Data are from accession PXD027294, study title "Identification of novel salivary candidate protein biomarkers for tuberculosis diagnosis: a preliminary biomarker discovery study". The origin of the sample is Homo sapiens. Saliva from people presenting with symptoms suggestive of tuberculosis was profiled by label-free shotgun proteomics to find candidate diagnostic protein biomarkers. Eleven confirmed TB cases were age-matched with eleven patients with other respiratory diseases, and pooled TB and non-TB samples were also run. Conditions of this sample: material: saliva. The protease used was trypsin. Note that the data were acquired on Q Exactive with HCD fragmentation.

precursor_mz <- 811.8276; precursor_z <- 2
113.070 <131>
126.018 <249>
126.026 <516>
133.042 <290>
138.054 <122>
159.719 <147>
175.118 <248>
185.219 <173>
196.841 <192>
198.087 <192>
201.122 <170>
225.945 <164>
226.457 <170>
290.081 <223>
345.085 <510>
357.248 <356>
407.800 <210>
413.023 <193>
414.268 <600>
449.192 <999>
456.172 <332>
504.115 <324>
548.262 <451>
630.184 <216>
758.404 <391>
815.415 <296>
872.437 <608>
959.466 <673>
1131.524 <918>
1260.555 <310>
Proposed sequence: DSC[Carbamidomethyl]EGDSGGPLVC[Carbamidomethyl]NR
Probability: 0.99
Modified residues: carbamidomethylation on C3 and carbamidomethylation on C13
Cleavages seen: 9 of 14
Protein: Kallikrein-13 (KLK13, Q9UKR3)
Location: 212-226
Annotation:
ion	m/z
y1	175.118
y3	449.192
y4	548.262
y6	758.404
y7	815.415
y8	872.437
y9	959.466
y11	1131.524
y12	1260.555
b3-H2O	345.085
internal C[Carbamidomethyl]E	290.081
Imm-C(cam)	133.042